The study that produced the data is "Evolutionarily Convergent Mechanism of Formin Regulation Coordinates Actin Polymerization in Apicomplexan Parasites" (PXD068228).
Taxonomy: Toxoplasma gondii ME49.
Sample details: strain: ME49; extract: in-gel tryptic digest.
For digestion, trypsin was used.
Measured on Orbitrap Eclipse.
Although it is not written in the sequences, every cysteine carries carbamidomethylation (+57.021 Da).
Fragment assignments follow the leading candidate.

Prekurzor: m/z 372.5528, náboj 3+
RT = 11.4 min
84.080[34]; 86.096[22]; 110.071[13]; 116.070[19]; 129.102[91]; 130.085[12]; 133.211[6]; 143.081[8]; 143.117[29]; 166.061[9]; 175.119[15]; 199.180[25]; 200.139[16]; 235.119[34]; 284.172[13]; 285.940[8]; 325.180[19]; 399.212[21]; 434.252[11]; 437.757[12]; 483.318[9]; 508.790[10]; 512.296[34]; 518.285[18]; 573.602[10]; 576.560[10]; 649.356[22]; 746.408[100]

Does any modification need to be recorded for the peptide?
No, nothing to report.

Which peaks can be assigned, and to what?
ion	m/z
immonium K-NH3	84.080
immonium L/I	86.096
immonium H	110.071
int(AA)	143.081
a2	143.117
y1	175.119
int(AK)	200.139
int(PH)	235.119
y5++	325.180
y3	399.212
int(AKPH)	434.252
y7++	437.757
y9++	508.790
y4	512.296
y5	649.356
y6	746.408

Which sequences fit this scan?
1) VAAKPHLSHR (near certain)

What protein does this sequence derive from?
Uncharacterized protein (TGME49_250820, A0A125YIE5), residues 223 to 232.

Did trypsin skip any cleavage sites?
Zero missed sites.

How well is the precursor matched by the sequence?
The calculated m/z is 372.5526, so the error is +0.5 ppm.